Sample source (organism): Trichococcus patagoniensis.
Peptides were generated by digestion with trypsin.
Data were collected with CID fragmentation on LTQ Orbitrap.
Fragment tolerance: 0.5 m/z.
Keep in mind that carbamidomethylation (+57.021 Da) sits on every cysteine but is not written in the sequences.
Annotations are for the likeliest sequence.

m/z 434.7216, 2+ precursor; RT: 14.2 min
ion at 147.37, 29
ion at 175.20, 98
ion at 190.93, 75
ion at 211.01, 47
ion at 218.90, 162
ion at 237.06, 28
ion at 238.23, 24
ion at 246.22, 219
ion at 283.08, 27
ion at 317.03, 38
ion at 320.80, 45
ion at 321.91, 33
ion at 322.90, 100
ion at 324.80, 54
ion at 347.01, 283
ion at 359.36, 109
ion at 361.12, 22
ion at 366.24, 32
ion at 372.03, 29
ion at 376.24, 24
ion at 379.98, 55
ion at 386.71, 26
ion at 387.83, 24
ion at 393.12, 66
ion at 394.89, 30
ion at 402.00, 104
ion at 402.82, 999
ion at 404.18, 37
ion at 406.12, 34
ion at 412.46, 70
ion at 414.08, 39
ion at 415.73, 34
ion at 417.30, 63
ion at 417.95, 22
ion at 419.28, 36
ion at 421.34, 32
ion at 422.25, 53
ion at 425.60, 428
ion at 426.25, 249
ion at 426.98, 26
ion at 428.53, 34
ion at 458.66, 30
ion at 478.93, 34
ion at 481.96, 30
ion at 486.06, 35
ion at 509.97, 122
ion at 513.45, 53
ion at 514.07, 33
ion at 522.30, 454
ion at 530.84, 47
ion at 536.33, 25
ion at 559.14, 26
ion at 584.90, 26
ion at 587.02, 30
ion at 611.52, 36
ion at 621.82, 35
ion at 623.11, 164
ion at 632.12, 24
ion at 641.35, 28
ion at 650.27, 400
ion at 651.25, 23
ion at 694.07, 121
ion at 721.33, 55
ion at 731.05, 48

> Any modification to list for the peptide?
Yep: oxidation on M1.

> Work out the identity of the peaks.
y1 = 175.20; y2 = 246.22; y3 = 359.36; y4 = 522.30; y5 = 650.27; y6 = 721.33; b2 = 218.90; b3 = 347.01; b4 = 509.97; b5 = 623.11; b6 = 694.07; a2 = 190.93; precursor-H2O++ = 425.60; y5 M+1 = 651.25

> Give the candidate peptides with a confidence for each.
M[Oxidation]AQYLAR [very high, 99%]

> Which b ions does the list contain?
b2, b3, b4, b5 and b6.

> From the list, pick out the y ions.
y1, y2, y3, y4, y5 and y6.

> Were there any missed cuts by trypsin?
Missed cleavages: none.

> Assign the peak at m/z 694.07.
The peak at m/z 694.07 comes from b6, that is, the first 6 residues (MAQYLA), charge 1+.